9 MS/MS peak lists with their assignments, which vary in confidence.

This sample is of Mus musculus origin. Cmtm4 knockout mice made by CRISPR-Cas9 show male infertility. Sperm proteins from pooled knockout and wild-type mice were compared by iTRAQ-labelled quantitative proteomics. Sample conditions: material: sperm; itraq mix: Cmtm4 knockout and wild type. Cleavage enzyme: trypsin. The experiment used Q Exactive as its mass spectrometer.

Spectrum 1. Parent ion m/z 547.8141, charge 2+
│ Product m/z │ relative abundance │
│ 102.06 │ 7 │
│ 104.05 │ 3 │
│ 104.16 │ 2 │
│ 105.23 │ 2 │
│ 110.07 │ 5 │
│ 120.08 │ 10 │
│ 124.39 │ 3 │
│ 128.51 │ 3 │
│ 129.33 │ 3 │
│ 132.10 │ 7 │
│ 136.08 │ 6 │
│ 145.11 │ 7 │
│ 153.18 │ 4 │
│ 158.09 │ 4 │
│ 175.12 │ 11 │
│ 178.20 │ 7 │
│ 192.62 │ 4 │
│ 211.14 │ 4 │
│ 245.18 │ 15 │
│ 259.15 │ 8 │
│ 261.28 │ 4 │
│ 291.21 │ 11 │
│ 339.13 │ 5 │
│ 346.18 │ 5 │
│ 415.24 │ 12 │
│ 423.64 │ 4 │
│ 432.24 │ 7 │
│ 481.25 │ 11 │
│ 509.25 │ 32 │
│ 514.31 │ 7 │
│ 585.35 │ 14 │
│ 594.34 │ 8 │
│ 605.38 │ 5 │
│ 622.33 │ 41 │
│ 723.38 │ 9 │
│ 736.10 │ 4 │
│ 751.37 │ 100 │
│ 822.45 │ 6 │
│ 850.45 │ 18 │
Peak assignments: 132.10: y1, 245.18: y2, 259.15: b1, 346.18: b2, 509.25: b3, 622.33: b4, 751.37: b5, 850.45: b6, 481.25: a3, 594.34: a4, 723.38: a5, 822.45: a6, 102.06: imm(E), 136.08: imm(Y), 145.11: intact tag
Proposed peptide: [+144.1021]-NSYLEVLL
Reliability: 99%
Matched intensity: 67%
Backbone bonds with an ion: 7 of 7
Measured neutral mass: 1093.614 Da

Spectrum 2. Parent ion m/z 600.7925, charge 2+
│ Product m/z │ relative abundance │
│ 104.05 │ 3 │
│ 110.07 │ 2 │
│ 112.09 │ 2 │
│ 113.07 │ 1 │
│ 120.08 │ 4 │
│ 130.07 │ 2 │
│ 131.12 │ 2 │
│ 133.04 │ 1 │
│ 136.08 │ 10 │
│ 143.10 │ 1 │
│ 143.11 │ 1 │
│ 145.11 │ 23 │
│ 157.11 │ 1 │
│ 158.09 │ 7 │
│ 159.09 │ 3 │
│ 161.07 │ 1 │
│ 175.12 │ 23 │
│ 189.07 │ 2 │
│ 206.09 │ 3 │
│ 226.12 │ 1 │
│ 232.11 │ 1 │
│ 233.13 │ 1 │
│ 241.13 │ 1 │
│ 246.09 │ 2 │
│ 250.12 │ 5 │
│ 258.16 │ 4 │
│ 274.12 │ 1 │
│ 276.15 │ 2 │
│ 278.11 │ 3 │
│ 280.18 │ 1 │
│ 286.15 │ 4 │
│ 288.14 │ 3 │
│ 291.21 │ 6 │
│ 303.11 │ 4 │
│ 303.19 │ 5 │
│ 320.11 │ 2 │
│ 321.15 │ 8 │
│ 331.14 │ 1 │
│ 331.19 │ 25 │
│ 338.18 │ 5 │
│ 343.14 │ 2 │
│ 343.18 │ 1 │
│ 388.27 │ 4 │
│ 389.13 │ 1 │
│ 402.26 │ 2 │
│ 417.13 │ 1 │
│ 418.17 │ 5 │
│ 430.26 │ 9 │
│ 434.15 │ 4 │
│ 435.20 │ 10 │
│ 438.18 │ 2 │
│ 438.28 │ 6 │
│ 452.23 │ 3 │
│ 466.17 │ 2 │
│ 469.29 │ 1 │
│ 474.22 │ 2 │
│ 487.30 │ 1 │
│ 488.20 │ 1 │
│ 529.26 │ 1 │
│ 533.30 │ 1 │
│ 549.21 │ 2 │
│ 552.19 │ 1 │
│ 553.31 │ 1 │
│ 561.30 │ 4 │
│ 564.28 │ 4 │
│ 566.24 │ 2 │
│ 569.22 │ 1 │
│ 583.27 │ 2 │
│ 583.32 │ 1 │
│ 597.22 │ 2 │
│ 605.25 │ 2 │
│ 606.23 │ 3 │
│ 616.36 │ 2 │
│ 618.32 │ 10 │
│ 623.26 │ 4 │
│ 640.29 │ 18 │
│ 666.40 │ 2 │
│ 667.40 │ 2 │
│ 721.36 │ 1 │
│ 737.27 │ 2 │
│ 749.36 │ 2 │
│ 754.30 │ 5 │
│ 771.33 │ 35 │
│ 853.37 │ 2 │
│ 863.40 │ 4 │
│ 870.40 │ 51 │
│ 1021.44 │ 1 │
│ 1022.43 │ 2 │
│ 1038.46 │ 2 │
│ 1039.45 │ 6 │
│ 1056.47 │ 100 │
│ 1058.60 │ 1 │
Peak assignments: 175.12: y1, 338.18: y2, 452.23: y3, 583.27: y4, 640.29: y5, 771.33: y6, 870.40: y7, 331.19: b1, 430.26: b2, 561.30: b3, 618.32: b4, 749.36: b5, 863.40: b6, 157.11: y1-H2O, 158.09: y1-NH3, 321.15: y2-NH3, 435.20: y3-NH3, 566.24: y4-NH3, 623.26: y5-NH3, 754.30: y6-NH3, 853.37: y7-NH3, 303.19: a1, 402.26: a2, 533.30: a3, 721.36: a5, 161.07: internal MG-CO, 189.07: internal MG, 246.09: internal MN, 250.12: internal NY-CO, 278.11: internal NY, 288.14: internal VMG, 303.11: internal GMN, 320.11: internal MGM, 434.15: internal MGMN, 466.17: internal GMNY, 104.05: imm(M), 112.09: imm(R-NH3), 136.08: imm(Y), 159.09: imm(W), 145.11: intact tag
Proposed peptide: [+144.1021]-WVMGMNYR
Reliability: 99%
Matched intensity: 60%
Backbone bonds with an ion: 7 of 7
Measured neutral mass: 1199.570 Da

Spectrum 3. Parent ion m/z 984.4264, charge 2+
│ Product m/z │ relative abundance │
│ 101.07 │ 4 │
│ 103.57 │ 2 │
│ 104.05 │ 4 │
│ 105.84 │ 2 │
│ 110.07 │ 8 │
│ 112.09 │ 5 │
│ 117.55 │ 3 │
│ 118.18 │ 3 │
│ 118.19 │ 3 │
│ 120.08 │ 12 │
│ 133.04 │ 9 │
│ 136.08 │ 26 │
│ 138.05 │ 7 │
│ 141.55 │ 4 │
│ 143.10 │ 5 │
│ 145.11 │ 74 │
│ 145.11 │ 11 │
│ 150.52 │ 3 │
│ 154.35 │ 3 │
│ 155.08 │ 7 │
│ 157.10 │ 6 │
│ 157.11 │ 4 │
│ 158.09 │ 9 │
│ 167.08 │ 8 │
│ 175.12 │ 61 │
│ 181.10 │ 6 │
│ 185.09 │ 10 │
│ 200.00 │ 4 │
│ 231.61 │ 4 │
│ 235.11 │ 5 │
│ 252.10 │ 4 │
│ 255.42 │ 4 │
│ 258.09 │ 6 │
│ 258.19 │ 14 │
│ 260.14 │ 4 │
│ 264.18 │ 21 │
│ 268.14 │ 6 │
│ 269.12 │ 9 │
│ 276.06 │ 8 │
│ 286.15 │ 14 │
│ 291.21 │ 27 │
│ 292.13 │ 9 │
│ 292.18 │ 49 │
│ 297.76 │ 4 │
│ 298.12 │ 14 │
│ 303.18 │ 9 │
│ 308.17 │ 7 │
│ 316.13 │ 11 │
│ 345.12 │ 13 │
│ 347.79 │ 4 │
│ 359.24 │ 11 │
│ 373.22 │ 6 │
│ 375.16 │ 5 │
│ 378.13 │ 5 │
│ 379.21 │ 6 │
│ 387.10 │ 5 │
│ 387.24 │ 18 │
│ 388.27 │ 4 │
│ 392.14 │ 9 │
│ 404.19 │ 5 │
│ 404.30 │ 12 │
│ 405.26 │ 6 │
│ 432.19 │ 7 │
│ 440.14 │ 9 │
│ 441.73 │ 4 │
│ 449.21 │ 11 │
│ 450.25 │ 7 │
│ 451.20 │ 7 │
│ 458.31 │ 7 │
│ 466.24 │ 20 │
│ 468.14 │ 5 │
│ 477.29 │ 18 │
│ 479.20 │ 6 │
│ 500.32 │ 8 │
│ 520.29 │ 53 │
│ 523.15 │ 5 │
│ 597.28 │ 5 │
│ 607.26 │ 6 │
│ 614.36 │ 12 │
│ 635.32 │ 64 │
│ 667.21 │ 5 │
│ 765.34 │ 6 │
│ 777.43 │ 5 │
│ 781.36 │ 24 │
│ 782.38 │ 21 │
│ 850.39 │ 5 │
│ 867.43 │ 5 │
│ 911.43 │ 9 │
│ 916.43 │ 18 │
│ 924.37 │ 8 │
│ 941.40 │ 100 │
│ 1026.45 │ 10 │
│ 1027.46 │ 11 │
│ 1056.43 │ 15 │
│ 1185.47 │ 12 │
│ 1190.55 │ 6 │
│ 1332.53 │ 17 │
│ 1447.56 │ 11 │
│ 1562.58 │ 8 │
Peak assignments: 175.12: y1, 303.18: y2, 466.24: y3, 597.28: y4, 781.36: y6, 941.40: y7, 1056.43: y8, 1185.47: y9, 1332.53: y10, 1447.56: y11, 1562.58: y12, 292.18: b1, 405.26: b2, 520.29: b3, 635.32: b4, 782.38: b5, 911.43: b6, 1026.45: b7, 157.11: y1-H2O, 158.09: y1-NH3, 286.15: y2-NH3, 449.21: y3-NH3, 924.37: y7-NH3, 264.18: a1, 157.10: internal PS-CO, 167.08: internal PS-H2O, 185.09: internal PS, 258.09: internal C[+57.0215]P, 276.06: internal DC[+57.0215], 292.13: internal YQ, 298.12: internal PSM-H2O, 316.13: internal PSM, 345.12: internal C[+57.0215]PS, 378.13: internal DDF, 392.14: internal DFE, 479.20: internal PSMY, 607.26: internal PSMYQ, 101.07: imm(Q), 104.05: imm(M), 112.09: imm(R-NH3), 120.08: imm(F), 133.04: imm(C(cam)), 136.08: imm(Y), 145.11: intact tag, 1027.46: b7 M+1
Proposed peptide: [+144.1021]-FLDDFEDC[+57.0215]PSMYQR picked at isotope +1
Reliability: 99%
Matched intensity: 69%
Backbone bonds with an ion: 12 of 13
Measured neutral mass: 1966.838 Da (M+1 peak)

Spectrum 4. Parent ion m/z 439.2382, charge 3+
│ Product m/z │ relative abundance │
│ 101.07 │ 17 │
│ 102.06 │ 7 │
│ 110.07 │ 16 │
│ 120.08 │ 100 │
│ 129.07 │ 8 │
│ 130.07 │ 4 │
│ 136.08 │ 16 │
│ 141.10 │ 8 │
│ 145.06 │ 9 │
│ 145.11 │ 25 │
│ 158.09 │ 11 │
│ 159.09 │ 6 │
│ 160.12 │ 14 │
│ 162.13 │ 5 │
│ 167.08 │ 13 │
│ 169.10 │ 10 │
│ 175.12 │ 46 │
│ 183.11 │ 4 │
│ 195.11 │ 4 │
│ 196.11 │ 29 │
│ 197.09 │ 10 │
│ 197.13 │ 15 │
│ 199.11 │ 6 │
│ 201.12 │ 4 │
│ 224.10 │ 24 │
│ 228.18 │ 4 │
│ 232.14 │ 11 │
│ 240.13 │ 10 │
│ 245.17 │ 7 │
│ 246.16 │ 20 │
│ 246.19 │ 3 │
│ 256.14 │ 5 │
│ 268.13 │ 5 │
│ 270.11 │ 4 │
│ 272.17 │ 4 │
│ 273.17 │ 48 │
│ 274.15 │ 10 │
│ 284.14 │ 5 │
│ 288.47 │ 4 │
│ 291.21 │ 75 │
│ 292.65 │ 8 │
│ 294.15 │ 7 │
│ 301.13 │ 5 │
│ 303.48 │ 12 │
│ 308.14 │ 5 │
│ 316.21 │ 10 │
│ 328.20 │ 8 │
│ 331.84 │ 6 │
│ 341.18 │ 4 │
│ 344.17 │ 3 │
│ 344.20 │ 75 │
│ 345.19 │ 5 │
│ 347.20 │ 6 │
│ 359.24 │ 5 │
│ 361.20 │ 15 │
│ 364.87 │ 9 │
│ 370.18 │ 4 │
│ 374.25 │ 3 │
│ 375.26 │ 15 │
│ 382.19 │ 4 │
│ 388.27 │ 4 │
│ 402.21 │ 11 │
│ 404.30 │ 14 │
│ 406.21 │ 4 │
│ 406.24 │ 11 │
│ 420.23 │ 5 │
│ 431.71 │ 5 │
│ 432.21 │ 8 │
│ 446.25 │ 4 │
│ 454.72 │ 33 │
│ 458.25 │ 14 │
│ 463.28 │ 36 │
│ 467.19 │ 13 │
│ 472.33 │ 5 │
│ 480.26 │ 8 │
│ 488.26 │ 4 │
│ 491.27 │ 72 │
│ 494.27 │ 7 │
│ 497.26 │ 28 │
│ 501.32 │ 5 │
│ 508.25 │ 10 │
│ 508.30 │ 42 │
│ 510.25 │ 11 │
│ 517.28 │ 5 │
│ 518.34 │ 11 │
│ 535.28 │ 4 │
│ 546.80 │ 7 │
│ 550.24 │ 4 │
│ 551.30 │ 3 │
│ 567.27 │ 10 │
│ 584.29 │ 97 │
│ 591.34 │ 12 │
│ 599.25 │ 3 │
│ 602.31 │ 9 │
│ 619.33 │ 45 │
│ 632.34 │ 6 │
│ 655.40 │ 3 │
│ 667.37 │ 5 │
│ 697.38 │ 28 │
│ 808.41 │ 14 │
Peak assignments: 175.12: y1, 361.20: y2, 458.25: y3, 584.29: y5, 292.65: y5^2, 697.38: y6, 273.17: b1, 344.20: b2, 491.27: b3, 619.33: b4, 158.09: y1-NH3, 344.17: y2-NH3, 510.25: y4-NH3, 567.27: y5-NH3, 284.14: y5-NH3^2, 808.41: y7-NH3, 602.31: b4-NH3, 245.17: a1, 316.21: a2, 463.28: a3, 591.34: a4, 167.08: internal S[-18.0106]P, 224.10: internal GS[-18.0106]P, 240.13: internal IGS[-18.0106], 101.07: imm(Q), 120.08: imm(F), 159.09: imm(W), 145.11: intact tag
Proposed peptide: [+144.1021]-QAFQIGS[-18.0106]PWR
Reliability: 90%
Matched intensity: 53%
Backbone bonds with an ion: 8 of 9
Measured neutral mass: 1314.693 Da

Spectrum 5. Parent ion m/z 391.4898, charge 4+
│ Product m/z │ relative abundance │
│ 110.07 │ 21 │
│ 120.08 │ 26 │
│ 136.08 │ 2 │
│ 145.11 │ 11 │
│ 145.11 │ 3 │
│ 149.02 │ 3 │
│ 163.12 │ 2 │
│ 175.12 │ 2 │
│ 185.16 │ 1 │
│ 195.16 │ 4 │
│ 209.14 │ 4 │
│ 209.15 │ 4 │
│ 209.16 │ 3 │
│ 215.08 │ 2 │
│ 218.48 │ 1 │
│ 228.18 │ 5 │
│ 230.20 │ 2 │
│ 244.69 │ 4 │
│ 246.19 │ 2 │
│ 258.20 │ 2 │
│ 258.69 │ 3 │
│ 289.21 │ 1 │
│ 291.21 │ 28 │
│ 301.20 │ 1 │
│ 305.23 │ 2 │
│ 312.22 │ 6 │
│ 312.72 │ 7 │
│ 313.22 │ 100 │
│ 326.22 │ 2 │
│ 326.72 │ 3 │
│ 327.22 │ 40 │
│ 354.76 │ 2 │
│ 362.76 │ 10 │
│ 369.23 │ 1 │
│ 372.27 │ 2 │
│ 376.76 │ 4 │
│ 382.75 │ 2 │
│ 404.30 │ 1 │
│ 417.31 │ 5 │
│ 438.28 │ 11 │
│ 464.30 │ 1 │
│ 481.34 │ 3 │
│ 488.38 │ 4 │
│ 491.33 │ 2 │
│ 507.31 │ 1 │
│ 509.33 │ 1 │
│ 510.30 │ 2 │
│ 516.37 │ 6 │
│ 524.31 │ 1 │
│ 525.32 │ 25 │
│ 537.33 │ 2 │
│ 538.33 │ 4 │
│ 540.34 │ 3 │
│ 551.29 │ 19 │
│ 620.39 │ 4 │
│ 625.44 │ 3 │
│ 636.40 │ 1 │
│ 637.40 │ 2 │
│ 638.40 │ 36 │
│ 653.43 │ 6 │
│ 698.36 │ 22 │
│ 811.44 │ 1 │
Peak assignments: 291.21: y1, 551.29: y3, 698.36: y4, 811.44: y5, 417.31: b1, 209.16: b1^2, 516.37: b2, 258.69: b2^2, 653.43: b3, 327.22: b3^2, 218.48: b3^3, 376.76: b4^2, 488.38: a2, 625.44: a3, 110.07: imm(H), 120.08: imm(F), 136.08: imm(Y), 145.11: intact tag
Proposed peptide: [+144.1021]-K[+144.1021]VHVIFN[-17.0265]YK[+144.1021]
Reliability: 75%
Measured neutral mass: 1561.930 Da

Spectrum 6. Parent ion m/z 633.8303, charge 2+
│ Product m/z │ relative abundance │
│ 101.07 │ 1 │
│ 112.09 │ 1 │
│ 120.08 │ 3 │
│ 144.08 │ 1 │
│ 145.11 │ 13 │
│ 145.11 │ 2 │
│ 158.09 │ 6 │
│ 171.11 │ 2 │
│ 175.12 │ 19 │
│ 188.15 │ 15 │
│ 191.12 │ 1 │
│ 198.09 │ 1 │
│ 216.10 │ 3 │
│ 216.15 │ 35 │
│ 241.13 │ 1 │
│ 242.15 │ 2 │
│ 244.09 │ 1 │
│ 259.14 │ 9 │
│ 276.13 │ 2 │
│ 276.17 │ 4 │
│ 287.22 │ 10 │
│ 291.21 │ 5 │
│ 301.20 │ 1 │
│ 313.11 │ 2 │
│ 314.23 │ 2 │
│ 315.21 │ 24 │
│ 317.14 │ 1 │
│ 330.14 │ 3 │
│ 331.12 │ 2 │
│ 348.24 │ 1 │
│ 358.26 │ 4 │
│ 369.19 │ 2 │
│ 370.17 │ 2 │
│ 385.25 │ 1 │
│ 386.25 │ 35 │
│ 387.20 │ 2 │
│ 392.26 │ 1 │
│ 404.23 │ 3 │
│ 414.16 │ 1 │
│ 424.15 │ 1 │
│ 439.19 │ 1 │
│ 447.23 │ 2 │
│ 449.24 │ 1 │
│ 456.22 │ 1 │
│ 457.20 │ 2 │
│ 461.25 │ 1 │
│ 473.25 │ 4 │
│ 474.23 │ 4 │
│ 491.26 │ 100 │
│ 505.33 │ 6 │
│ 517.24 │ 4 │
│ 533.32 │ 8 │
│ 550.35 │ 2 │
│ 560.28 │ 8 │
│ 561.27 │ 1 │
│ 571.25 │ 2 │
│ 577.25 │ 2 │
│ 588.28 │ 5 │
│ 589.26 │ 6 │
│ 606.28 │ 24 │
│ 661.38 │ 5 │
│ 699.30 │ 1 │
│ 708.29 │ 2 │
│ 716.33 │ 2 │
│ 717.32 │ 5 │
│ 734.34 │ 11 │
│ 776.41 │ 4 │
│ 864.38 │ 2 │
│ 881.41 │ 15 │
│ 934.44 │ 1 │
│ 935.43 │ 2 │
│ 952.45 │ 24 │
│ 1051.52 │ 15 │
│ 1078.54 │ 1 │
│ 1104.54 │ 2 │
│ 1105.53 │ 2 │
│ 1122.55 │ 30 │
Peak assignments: 175.12: y1, 276.17: y2, 404.23: y3, 491.26: y4, 606.28: y5, 734.34: y6, 881.41: y7, 952.45: y8, 1051.52: y9, 216.15: b1, 315.21: b2, 386.25: b3, 533.32: b4, 661.38: b5, 776.41: b6, 158.09: y1-NH3, 259.14: y2-NH3, 387.20: y3-NH3, 473.25: y4-H2O, 474.23: y4-NH3, 588.28: y5-H2O, 589.26: y5-NH3, 716.33: y6-H2O, 717.32: y6-NH3, 864.38: y7-NH3, 934.44: y8-H2O, 188.15: a1, 287.22: a2, 358.26: a3, 505.33: a4, 171.11: internal VA, 198.09: internal SQ-H2O, 216.10: internal SQ, 244.09: internal QN[+0.9840], 276.13: internal FQ, 313.11: internal QN[+0.9840]S-H2O, 317.14: internal SQT, 331.12: internal QN[+0.9840]S, 101.07: imm(Q), 112.09: imm(R-NH3), 120.08: imm(F), 145.11: intact tag
Proposed peptide: [+144.1021]-AVAFQN[+0.9840]SQTR
Reliability: 99%
Matched intensity: 82%
Backbone bonds with an ion: 9 of 9
Measured neutral mass: 1265.646 Da

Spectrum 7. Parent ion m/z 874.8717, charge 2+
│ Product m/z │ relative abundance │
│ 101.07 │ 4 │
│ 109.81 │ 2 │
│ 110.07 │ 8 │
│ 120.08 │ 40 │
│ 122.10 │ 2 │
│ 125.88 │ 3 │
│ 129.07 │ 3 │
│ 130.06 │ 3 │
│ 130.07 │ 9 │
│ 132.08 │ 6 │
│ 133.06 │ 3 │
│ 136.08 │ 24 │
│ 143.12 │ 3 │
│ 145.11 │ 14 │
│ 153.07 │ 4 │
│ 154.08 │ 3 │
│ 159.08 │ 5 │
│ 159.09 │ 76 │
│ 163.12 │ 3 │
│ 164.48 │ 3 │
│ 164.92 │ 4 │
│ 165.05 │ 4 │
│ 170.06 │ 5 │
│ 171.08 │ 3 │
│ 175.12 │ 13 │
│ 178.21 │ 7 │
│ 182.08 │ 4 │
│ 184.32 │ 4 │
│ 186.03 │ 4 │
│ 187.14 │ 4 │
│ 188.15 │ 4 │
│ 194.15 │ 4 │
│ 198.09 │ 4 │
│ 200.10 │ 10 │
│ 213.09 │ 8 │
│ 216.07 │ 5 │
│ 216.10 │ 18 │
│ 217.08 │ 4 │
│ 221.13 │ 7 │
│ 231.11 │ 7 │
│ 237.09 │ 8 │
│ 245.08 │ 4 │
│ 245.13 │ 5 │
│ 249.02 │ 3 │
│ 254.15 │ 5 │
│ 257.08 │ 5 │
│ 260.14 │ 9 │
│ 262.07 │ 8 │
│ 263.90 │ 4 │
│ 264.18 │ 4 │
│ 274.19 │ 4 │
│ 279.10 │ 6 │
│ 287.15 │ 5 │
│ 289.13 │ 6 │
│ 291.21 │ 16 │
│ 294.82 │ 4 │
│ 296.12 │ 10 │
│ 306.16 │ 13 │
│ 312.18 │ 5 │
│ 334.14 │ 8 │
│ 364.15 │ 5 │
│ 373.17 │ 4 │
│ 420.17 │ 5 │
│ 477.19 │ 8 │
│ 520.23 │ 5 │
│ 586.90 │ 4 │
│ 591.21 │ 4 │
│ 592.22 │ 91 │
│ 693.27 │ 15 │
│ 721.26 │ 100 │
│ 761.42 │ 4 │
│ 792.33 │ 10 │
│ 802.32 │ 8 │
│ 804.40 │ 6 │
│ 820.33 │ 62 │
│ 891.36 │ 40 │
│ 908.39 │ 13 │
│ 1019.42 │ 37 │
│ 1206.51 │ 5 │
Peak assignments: 182.08: y1, 296.12: y2, 260.14: b1, 420.17: b2, 477.19: b3, 592.22: b4, 721.26: b5, 820.33: b6, 891.36: b7, 1019.42: b8, 279.10: y2-NH3, 802.32: b6-H2O, 693.27: a5, 792.33: a6, 198.09: internal TN-H2O, 200.10: internal AQ, 216.10: internal TN, 217.08: internal DE-CO, 245.08: internal DE, 101.07: imm(Q), 120.08: imm(F), 136.08: imm(Y), 159.09: imm(W), 145.11: intact tag
Proposed peptide: [+144.1021]-DC[+57.0215]GDEVAQWFTNY
Reliability: 99%
Matched intensity: 67%
Backbone bonds with an ion: 10 of 12
Measured neutral mass: 1747.729 Da

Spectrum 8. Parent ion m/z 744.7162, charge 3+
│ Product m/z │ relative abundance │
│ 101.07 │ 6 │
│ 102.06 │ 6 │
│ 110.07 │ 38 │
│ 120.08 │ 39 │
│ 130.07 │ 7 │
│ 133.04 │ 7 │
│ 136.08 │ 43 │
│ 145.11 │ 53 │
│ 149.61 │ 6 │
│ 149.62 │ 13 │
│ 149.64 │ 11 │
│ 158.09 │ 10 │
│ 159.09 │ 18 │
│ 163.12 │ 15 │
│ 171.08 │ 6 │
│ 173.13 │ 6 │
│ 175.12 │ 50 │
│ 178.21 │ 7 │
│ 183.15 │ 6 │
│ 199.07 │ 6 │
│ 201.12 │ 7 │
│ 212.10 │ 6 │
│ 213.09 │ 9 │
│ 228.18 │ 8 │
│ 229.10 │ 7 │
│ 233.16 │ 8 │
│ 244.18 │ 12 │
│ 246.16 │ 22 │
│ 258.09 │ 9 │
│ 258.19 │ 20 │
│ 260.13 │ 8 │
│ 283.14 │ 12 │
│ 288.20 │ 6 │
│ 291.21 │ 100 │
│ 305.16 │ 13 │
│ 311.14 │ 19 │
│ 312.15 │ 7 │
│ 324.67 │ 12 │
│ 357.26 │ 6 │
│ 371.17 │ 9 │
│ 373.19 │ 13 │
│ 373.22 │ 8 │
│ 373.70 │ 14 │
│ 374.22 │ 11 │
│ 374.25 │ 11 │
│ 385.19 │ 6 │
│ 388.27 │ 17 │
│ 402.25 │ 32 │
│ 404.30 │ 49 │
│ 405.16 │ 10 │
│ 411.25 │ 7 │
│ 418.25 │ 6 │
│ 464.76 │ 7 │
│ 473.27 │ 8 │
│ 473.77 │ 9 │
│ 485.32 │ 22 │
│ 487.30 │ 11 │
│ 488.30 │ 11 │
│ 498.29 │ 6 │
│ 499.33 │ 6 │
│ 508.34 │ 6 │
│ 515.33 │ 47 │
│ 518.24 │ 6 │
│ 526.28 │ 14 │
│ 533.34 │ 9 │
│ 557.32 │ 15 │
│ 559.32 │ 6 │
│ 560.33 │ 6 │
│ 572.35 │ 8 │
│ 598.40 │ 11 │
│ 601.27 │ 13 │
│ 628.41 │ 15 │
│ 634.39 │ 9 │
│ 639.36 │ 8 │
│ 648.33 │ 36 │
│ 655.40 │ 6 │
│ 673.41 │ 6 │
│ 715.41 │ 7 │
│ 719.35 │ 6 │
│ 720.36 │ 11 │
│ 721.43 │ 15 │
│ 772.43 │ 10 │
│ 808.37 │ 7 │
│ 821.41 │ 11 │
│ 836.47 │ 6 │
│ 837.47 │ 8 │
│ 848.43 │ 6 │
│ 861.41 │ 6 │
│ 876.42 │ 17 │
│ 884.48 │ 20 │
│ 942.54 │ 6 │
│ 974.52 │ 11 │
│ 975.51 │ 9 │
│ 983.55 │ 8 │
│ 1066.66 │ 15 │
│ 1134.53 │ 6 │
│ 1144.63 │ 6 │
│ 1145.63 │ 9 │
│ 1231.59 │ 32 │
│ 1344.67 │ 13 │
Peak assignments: 291.21: y1, 404.30: y2, 533.34: y3, 634.39: y4, 721.43: y5, 884.48: y6, 983.55: y7, 244.18: b1, 488.30: b3, 648.33: b4, 876.42: b6, 515.33: y3-H2O, 848.43: a6, 385.19: internal PMVG, 405.16: internal PFC[+57.0215], 102.06: imm(E), 120.08: imm(F), 133.04: imm(C(cam)), 136.08: imm(Y), 145.11: intact tag
Proposed peptide: [+144.1021]-VPFC[+57.0215]PMVGSEVYSTEIK[+144.1021] picked at isotope +1
Reliability: 99%
Matched intensity: 36%
Backbone bonds with an ion: 11 of 16
Measured neutral mass: 2231.127 Da (M+1 peak)

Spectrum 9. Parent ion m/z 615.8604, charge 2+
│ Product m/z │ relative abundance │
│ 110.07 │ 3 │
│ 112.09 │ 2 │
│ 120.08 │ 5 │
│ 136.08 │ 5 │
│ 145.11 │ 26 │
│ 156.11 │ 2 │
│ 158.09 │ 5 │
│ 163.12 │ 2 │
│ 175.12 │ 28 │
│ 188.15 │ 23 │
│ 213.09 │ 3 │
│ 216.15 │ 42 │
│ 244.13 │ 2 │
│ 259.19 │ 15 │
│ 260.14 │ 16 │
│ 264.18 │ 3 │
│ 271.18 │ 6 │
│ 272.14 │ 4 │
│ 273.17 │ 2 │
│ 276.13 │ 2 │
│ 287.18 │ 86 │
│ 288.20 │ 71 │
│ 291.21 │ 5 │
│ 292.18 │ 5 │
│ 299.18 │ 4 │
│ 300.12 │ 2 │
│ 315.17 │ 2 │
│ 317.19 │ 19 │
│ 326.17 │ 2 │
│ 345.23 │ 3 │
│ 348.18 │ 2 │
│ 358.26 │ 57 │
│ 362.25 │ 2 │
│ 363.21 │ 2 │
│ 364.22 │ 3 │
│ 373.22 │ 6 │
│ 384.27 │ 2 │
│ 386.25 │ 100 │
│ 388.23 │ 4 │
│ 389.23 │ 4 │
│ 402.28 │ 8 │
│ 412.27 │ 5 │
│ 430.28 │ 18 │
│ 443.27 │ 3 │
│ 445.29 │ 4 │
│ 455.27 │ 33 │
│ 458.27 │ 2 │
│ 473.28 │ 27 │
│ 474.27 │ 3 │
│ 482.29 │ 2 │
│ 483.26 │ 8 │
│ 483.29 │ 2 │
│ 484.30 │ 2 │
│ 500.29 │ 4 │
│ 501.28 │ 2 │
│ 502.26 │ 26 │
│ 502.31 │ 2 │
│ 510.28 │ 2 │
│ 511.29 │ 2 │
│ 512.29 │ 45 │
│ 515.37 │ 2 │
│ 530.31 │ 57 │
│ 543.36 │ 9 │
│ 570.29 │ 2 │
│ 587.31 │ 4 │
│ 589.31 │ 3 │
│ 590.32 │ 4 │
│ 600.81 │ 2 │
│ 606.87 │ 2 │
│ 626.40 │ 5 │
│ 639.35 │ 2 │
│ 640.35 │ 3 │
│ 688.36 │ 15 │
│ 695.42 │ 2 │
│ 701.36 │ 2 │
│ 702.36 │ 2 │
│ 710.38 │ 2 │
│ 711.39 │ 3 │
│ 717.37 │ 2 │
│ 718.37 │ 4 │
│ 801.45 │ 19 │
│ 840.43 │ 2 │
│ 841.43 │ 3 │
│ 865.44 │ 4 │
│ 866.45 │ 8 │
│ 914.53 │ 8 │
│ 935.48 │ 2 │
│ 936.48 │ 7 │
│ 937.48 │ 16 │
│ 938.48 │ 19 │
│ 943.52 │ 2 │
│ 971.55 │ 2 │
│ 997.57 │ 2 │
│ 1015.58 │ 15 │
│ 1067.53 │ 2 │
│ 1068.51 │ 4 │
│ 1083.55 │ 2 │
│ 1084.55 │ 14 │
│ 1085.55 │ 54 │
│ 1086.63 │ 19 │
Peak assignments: 175.12: y1, 288.20: y2, 587.31: y5, 688.36: y6, 801.45: y7, 914.53: y8, 1015.58: y9, 216.15: b1, 317.19: b2, 430.28: b3, 543.36: b4, 943.52: b8, 158.09: y1-NH3, 271.18: y2-NH3, 483.26: y4-NH3, 570.29: y5-NH3, 997.57: y9-H2O, 299.18: b2-H2O, 412.27: b3-H2O, 626.40: b5-H2O, 188.15: a1, 402.28: a3, 515.37: a4, 300.12: internal SPD, 326.17: internal PDL, 112.09: imm(R-NH3), 145.11: intact tag
Proposed peptide: [+144.1021]-ATILTSPDLR
Reliability: 99%
Matched intensity: 32%
Backbone bonds with an ion: 7 of 9
Measured neutral mass: 1229.706 Da